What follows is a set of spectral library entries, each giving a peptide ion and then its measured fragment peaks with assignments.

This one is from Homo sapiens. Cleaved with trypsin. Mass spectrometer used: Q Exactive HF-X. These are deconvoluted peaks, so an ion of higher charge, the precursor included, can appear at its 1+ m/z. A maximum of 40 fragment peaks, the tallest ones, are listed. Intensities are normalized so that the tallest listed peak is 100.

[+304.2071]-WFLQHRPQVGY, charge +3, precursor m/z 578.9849
110.072(100) "immonium H"
115.052(16)
120.081(70) "immonium F"
136.076(38) "immonium Y"
165.055(11)
166.061(10)
182.081(20) "y1"
193.098(9)
207.124(12)
226.119(9) "internal PQ"
233.180(7)
235.119(28)
239.103(8) "y2"
305.214(11) "whole tag"
323.225(62)
388.251(11)
451.321(22)
463.301(8) "a1"
491.295(26) "b1"
497.215(9)
550.390(9)
610.368(11) "a2"
638.364(30) "b2"
719.383(7) "y6"
751.448(9) "b3"
832.471(16)
856.444(14) "y7"
860.467(11)
873.535(24)
984.502(8) "y8"
992.609(21)
1020.604(51)
1066.587(8)
1094.577(7)
1172.664(7) "b6"
1226.721(9)
1356.676(9)
1369.785(13) "a8"
1397.779(13) "b8"
1516.812(16)
Match confidence: high, 99%

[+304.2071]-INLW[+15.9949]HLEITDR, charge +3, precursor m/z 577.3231
110.072(100) "immonium H"
112.087(5) "immonium R-NH3"
120.081(17)
136.076(5)
158.060(6)
158.092(6) "y1-NH3"
175.087(30)
175.119(44) "y1"
199.123(27)
215.139(6) "internal IT"
222.157(6)
223.155(9) "internal HL-CO"
230.170(7)
243.134(5) "internal LE"
250.151(8)
251.150(11) "internal HL"
255.149(13)
285.669(6)
294.135(6)
300.449(7)
305.214(20) "whole tag"
323.224(21)
327.188(16)
335.241(6)
374.167(6) "y3-NH3"
390.303(8) "a1"
418.299(25) "b1"
442.236(7) "y7 2+"
451.320(12)
504.278(16) "y4"
532.342(50) "b2"
615.309(5) "y5-H2O"
617.431(12) "a3"
633.320(31) "y5"
645.426(25) "b3"
746.405(42) "y6"
847.500(23) "b4"
883.464(27) "y7"
984.559(8) "b5"
1085.536(5) "y8"
Match confidence: fairly high, 90%

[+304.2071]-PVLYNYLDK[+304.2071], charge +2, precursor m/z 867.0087
110.072(26)
120.081(24)
124.087(20)
136.076(16) "immonium Y"
175.119(35)
230.171(56)
232.177(11)
233.180(29)
288.203(11)
300.445(16)
305.214(74) "whole tag"
323.225(47)
348.257(16)
388.288(28)
418.299(18)
451.321(100) "y1"
468.279(13)
473.341(36) "a2"
501.336(75) "b2"
508.280(14)
548.371(14)
566.349(21) "y2"
586.426(13) "a3"
588.344(12)
614.420(63) "b3"
679.434(21) "y3"
777.483(34) "b4"
780.904(11)
842.495(16) "y4"
891.524(39) "b5"
956.537(19) "y5"
1054.592(25) "b6"
1119.599(23) "y6"
1232.676(16) "y7"
1282.704(16) "b8"
1571.836(39)
1575.849(15)
1577.875(17)
1578.853(24)
1732.991(37)
Match confidence: high, 99%

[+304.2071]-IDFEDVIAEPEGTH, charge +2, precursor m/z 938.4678
110.072(42) "immonium H"
120.081(6) "immonium F"
156.077(100) "y1"
175.119(6)
199.108(6) "internal EP-CO"
227.103(12) "internal EP"
230.170(15)
233.180(5)
239.114(8) "y2-H2O"
257.125(18) "y2"
284.124(10) "internal PEG"
296.135(6) "y3-H2O"
305.214(19) "whole tag"
314.146(29) "y3"
323.225(11)
367.161(9)
385.172(14) "internal PEGT"
390.304(10) "a1"
404.283(33)
418.299(25) "b1"
433.273(5)
443.189(6) "y4"
447.325(17)
451.320(15)
504.221(7)
522.231(12) "y5-H2O"
533.327(30) "b2"
540.242(66) "y5"
587.349(8)
651.274(11) "y6-H2O"
669.322(10)
680.394(12) "b3"
740.362(11)
809.438(14) "b4"
924.465(88) "b5"
995.538(7) "a6"
1023.533(63) "b6"
1136.618(27) "b7"
1207.655(17) "b8"
1336.697(13) "b9"
Match confidence: high, 99%

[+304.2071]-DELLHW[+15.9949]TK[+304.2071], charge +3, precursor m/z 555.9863
110.072(100) "immonium H"
120.081(3)
136.076(4)
156.077(2)
157.076(2)
166.061(2)
175.087(4)
175.119(8)
223.155(2) "internal LH-CO"
230.170(8)
232.177(2)
233.180(3)
251.150(3) "internal LH"
258.124(2)
305.214(9) "whole tag"
321.209(5)
322.130(2)
323.225(10)
340.141(8) "internal HW[+15.9949]"
388.288(3)
418.299(4)
420.242(10) "b1"
451.320(16) "y1"
521.290(4) "a2"
534.358(2) "y2-H2O"
549.285(31) "b2"
552.369(19) "y2"
575.295(2)
634.374(9) "a3"
654.354(3)
662.369(44) "b3"
672.365(3)
736.432(20) "y3-H2O"
738.501(4)
747.458(6) "a4"
754.444(4) "y3"
775.453(28) "b4"
837.570(5)
884.517(2)
891.501(5) "y4"
Match confidence: fairly high, 90%